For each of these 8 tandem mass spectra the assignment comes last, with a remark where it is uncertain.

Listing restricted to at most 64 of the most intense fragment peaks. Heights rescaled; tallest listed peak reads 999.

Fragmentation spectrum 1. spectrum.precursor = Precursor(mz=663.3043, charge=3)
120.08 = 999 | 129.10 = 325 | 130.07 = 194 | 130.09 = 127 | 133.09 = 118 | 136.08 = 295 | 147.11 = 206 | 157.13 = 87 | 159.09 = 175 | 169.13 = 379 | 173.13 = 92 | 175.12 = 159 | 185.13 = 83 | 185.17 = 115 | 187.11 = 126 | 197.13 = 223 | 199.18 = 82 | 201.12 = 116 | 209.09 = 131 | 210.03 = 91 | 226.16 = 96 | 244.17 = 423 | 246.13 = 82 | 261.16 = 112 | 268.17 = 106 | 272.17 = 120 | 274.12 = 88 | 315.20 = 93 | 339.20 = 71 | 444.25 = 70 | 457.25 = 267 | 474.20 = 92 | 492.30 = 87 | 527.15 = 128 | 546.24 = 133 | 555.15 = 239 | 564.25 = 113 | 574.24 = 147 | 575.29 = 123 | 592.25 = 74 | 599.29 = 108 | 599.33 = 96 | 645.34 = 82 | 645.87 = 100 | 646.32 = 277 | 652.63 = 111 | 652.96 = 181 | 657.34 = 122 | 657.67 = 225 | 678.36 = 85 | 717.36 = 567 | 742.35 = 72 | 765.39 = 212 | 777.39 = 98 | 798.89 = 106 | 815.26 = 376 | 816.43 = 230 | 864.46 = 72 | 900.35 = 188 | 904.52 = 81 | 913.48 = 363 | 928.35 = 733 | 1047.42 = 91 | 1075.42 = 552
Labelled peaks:
y1 +K	147.11
y2 +P	244.17
y3 +A	315.20
y4 +E	444.25
y5 +M	575.29
y6 +A	646.32
y7 +A	717.36
y8 +V	816.43
y9 +P	913.48
y9++	457.25
b4	555.15
b6 +PY	815.26
b7 +L	928.35
b8 +F	1075.42
y1-H2O	129.10
y1-NH3	130.09
y2-H2O	226.16
y14-NH3++	777.39
a4	527.15
a7	900.35
a8	1047.42
int(PV-CO)	169.13
int(PV)	197.13
int(PVA)	268.17
int(AAM)	274.12
int(PVAA)	339.20
int(PVAAME)	599.29
imm F	120.08
imm Y	136.08
Proposed peptide: C[Carbamidomethyl]C[Carbamidomethyl]N[Ammonia-loss]HPYLFPVAAMEAPK, moderate, 70%

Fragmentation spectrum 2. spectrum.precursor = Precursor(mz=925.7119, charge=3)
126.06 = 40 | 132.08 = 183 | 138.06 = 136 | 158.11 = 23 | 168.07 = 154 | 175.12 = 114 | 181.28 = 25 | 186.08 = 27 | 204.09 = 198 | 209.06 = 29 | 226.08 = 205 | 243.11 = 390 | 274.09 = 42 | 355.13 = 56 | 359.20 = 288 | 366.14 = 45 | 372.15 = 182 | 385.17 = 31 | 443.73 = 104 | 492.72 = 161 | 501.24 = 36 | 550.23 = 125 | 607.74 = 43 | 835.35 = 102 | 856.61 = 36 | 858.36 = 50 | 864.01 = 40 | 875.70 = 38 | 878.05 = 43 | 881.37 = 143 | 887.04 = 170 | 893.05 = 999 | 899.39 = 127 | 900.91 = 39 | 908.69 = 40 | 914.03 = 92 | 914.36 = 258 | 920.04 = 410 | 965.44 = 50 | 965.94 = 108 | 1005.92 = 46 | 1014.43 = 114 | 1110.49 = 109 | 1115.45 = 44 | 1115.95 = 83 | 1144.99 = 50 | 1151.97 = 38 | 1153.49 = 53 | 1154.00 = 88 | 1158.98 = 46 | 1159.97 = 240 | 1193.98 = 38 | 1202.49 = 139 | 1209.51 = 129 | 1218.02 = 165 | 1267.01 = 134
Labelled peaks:
y1 +R	175.12
y3 +PS	359.20
y6++ +SRS[Phospho]	385.17
y8++ +SQ	492.72
y9++ +D	550.23
y10++ +D	607.74
y14++	835.35
y17++ +EQT	1014.43
y19++ +SD	1115.45
y20++ +S	1158.98
y21++ +S	1202.49
y22++ +E	1267.01
b2 +NQ	243.11
b3 +E	372.15
y8-H3PO4++	443.73
y9-H3PO4++	501.24
y16-H3PO4++	900.91
y17-H3PO4++	965.44
y17-NH3++	1005.92
y21-H3PO4++	1153.49
y21-NH3++	1193.98
y22-H3PO4++	1218.02
b2-NH3	226.08
b3-NH3	355.13
b21-H3PO4++	1159.97
parent-H3PO4+++	893.05
parent-NH3+++	920.04
y17-H3PO4++ isotope	965.94
y19++ isotope	1115.95
y21-H3PO4++ isotope	1154.00
Proposed peptide: NQESSSDEQTPSRDDDSQSRS[Phospho]PSR, moderate, 80%; or NQESSSDEQTPSRDDDSQS[Phospho]RSPSR, very weak, 10%; or NQESSSDEQTPSRDDDS[Phospho]QSRSPSR, very weak, 5%
The site of the modification is ambiguous.
Protein match: NK-tumor recognition protein (NKTR, P30414)

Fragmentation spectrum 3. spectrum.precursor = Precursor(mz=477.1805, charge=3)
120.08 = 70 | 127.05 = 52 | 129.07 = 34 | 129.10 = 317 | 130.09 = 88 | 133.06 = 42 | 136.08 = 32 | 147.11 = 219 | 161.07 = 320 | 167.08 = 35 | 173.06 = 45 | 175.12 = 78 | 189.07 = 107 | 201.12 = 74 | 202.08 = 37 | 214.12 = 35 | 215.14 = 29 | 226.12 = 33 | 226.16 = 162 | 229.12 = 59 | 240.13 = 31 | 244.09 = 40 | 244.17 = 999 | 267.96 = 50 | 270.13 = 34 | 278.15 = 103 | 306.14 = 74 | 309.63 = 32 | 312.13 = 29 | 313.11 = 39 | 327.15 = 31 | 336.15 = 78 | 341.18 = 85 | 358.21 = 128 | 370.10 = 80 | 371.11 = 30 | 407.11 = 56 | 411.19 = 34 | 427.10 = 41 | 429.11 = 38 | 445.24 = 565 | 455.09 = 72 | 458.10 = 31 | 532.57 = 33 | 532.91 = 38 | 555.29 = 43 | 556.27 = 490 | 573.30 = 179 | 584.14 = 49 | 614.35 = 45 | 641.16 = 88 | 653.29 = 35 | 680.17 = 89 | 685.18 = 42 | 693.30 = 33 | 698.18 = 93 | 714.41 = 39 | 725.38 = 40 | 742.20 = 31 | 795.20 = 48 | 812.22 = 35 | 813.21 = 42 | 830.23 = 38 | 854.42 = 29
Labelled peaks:
y1 +K	147.11
y2 +P	244.17
y3 +N	358.21
y4 +S	445.24
y5 +Q	573.30
b2 +GM	189.07
b7	685.18
b8 +G	742.20
y1-H2O	129.10
y1-NH3	130.09
y2-H2O	226.16
y3-NH3	341.18
y4-H2O++	214.12
y5-H2O	555.29
y5-NH3	556.27
y5-H2O++	278.15
y6-NH3++	336.15
a2	161.07
int(GD)	173.06
int(TV)	201.12
int(SN)	202.08
int(DQ)	244.09
Proposed peptide: GMGTVEGGDQSNPK plus an iron(III) ion in place of three protons (+52.911 Da), site not determined, strong, 90%
Protein match: Treacle protein (TCOF1, Q13428)

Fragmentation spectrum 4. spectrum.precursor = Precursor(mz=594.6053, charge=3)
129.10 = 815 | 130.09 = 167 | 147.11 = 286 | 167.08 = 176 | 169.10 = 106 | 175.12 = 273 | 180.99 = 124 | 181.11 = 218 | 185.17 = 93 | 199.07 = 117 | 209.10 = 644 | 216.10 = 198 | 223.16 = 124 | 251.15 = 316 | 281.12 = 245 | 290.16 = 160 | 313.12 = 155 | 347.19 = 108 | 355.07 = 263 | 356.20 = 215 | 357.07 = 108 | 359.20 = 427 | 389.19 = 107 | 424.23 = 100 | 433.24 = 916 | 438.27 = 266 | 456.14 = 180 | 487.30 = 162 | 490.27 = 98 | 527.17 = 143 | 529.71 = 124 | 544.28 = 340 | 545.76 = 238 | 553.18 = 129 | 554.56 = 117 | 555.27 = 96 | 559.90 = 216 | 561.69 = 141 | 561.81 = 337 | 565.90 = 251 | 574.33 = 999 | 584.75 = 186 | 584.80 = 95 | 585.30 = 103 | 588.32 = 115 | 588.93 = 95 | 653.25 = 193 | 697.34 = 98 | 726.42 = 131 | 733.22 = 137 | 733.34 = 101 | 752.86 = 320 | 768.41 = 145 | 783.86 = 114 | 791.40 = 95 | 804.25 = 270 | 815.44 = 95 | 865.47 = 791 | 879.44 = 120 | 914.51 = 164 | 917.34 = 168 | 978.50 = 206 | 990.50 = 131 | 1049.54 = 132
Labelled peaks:
y1 +R	175.12
y3 +PS	359.20
y4 +K	487.30
y5 +S	574.33
y6++ +H	356.20
y7 +G	768.41
y8 +P	865.47
y8++	433.24
b2 +IH	251.15
b6	733.22
b7 +A	804.25
b8 +L	917.34
y6-H2O++	347.19
y8-H2O++	424.23
a2	223.16
parent-NH3+++	588.93
Proposed peptide: IHQEGDALPGHSKPSR and an iron(III) ion in place of three protons (+52.911 Da), position not fixed by the fragments, strong, 90%
Protein match: Lysine-rich nucleolar protein 1 (KNOP1, Q1ED39)

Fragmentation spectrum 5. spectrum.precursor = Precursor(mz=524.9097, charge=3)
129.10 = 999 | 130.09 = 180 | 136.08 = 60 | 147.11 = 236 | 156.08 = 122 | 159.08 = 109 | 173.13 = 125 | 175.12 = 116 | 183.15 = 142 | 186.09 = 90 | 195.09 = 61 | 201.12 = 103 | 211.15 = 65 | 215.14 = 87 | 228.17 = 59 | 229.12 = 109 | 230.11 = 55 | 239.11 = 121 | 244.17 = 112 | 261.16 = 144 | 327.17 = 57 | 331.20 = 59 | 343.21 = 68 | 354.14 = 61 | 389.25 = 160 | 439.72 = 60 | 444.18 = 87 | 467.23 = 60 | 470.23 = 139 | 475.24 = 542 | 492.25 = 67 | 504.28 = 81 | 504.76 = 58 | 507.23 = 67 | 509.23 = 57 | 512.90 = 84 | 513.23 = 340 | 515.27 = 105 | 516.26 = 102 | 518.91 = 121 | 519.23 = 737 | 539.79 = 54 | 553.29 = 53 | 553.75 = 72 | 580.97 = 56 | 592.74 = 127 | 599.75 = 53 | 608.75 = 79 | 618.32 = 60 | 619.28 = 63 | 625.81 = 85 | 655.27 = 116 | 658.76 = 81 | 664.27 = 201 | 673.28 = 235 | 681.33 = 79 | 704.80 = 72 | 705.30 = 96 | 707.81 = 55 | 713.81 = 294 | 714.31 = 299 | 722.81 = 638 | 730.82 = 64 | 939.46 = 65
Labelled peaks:
y1 +K	147.11
y3 +GG	261.16
y4 +K	389.25
y5 +D	504.28
y8++ +SEE[Cation:Ca]	444.18
y11++ +LSE	608.75
y12++ +E	673.28
y13++ +V	722.81
b2 +KV	228.17
b10++	592.74
b13++ +KGG	713.81
y1-H2O	129.10
y1-NH3	130.09
y11-H2O++	599.75
y12-H2O++	664.27
b2-NH3	211.15
b13-H2O++	704.80
b13-NH3++	705.30
parent-H2O+++	518.91
parent-NH3+++	519.23
int(LS-CO)	173.13
int(LS)	201.12
int(VE)	229.12
b13++ isotope	714.31
Proposed peptide: KVELSESEEDKGGK + a calcium ion in place of two protons (+37.947 Da) (site open), strong, 90%
Protein match: Serine/arginine repetitive matrix protein 1 (SRRM1, Q8IYB3)

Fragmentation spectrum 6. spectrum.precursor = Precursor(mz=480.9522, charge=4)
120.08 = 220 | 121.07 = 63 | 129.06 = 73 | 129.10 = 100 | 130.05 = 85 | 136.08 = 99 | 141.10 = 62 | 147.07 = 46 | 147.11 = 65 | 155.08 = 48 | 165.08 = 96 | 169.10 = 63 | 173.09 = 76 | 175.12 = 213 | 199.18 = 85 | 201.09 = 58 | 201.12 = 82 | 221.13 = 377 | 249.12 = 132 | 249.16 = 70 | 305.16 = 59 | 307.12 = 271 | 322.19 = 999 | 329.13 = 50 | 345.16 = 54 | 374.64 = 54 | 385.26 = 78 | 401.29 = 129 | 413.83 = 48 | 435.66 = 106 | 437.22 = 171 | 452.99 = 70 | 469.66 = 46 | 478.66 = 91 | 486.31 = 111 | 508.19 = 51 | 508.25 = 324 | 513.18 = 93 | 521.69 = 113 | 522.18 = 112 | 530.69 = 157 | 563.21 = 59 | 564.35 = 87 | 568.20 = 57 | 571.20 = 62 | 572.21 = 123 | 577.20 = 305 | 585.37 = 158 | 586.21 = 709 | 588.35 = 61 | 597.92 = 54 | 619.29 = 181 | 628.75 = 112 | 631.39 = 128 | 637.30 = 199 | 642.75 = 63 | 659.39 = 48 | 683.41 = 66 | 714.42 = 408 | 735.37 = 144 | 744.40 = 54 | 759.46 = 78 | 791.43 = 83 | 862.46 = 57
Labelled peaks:
y1 +R	175.12
y2 +F	322.19
y3 +D	437.22
y4 +A	508.25
y5 +E	637.30
b8++	478.66
b9++ +S	522.18
b10++ +Q	586.21
b11++ +I	642.75
y2-NH3	305.16
y5-H2O	619.29
b8-H2O++	469.66
b9-H2O++	513.18
b10-H2O++	577.20
int(EA-CO)	173.09
int(EA)	201.09
imm F	120.08
Proposed peptide: S[Phospho]GDHLHNDSQIEADFR, weak, 45%; or SGDHLHNDS[Phospho]QIEADFR, weak, 45%
The site of the modification is ambiguous.
Protein match: DNA topoisomerase 1 (TOP1, P11387)

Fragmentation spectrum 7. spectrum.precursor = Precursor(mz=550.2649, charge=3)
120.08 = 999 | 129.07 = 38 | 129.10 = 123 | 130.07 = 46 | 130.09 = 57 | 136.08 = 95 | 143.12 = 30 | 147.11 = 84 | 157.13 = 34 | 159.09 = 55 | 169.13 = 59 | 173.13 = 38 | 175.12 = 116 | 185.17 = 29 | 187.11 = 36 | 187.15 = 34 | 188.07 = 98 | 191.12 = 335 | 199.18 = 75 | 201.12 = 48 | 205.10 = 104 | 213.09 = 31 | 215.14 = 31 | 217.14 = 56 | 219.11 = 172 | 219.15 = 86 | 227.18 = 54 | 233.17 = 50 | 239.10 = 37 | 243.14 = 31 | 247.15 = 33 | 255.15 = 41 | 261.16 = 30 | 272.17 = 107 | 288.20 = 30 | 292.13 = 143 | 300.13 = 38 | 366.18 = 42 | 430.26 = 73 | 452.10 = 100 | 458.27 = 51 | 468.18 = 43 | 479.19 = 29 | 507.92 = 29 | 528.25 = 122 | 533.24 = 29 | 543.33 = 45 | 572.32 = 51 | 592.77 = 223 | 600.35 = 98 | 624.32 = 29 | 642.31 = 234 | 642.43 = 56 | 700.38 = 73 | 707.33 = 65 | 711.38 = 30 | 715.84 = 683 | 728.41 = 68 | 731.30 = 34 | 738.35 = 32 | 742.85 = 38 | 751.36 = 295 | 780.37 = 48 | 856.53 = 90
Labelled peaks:
y1 +R	175.12
y2 +P	272.17
y4 +SV	458.27
y5 +N	572.32
y6 +Q	700.38
y9++ +FAD[Cation:Na]	528.25
y10++ +E	592.77
y11++ +V	642.31
y12++ +F	715.84
y13++ +A	751.36
b2 +FA	219.11
b3 +F	366.18
y2-NH3	255.15
y12-NH3++	707.33
y13-NH3++	742.85
a2	191.12
int(SV)	187.11
int(FV-CO)	219.15
int(FV)	247.15
imm F	120.08
Proposed peptide: FAFVEFADQNSVPR + a sodium ion in place of a proton (+21.982 Da) (site open), strong, 90%
Protein match: Splicing regulatory glutamine/lysine-rich protein 1 (SREK1, Q8WXA9)

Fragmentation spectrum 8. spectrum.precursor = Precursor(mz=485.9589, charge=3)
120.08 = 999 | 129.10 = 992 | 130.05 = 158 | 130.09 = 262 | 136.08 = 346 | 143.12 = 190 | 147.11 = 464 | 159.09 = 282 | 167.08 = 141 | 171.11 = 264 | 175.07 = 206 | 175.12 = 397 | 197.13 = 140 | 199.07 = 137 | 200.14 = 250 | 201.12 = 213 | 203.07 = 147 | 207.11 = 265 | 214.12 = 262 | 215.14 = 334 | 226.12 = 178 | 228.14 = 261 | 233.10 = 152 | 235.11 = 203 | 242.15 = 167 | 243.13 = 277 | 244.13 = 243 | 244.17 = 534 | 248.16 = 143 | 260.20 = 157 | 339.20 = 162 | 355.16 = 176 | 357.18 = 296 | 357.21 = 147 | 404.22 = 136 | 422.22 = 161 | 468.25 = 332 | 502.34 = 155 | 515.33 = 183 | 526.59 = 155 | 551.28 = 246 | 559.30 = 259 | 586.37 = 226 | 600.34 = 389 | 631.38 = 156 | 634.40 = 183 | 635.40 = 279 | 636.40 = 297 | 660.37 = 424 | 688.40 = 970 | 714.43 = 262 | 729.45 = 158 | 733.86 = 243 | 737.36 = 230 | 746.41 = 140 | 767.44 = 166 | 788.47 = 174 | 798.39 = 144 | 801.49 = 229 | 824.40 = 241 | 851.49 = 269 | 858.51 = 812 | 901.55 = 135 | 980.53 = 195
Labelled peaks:
y1 +K	147.11
y2 +T	248.16
y5 +PW[Oxidation]I	660.37
y6 +K	788.47
y7 +I	901.55
b2 +VN	214.12
y1-H2O	129.10
y1-NH3	130.09
imm W	159.09
Proposed peptide: VNLEVIKPW[Oxidation]ITK, very weak, 35%

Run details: Taxon: Homo sapiens. Sample conditions: strain: A375 melanoma cell line; material: cells; extract: streptavidin enrichment of biotinylated proteins. The proteins underwent trypsin digestion. Acquired on Q Exactive with HCD.